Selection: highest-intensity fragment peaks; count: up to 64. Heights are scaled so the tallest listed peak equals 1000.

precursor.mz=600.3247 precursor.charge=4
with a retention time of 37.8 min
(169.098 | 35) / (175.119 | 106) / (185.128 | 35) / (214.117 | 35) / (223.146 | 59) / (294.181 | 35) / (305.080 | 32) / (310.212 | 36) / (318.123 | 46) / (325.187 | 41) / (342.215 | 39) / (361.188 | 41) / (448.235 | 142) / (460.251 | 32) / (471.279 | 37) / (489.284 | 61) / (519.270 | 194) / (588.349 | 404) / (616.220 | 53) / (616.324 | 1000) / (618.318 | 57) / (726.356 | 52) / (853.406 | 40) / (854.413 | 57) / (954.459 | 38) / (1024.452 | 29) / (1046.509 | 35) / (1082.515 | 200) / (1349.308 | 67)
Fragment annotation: [(616.32, "y5+"), (588.35, "b5+"), (519.27, "y4+"), (448.24, "y3+"), (175.12, "y1+"), (489.28, "b4+"), (726.36, "y12-NH3++"), (318.12, "y2-NH3+"), (325.19, "b3-NH3+"), (361.19, "int(NVF)"), (342.22, "b3+"), (471.28, "b4-H2O+"), (185.13, "int(AL)"), (214.12, "int(NV)"), (169.10, "int(PA)")]
Possible peptides:
1. KNVFVIGATNRPEQLDPALC[+57.0215]R 90%
Molecular formula: C104H172N32O31S
Share of listed intensity explained: 75%
Bonds covered: 7 of 20
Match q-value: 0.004
Protein match: CDC48 protein (SMACR_00109, A0A8S8ZNS3)
Species: Sordaria macrospora
Neutral mass: 2397.270 Da
Residues the ladder does not order: K1-V3, I6-D16, L19-C20

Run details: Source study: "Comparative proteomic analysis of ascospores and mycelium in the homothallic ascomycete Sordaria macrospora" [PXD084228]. Sample: Sordaria macrospora. Experimental condition: genotype: wild type; medium: SWG medium. Protease: trypsin. Instrument = Q Exactive HF; fragmentation = HCD.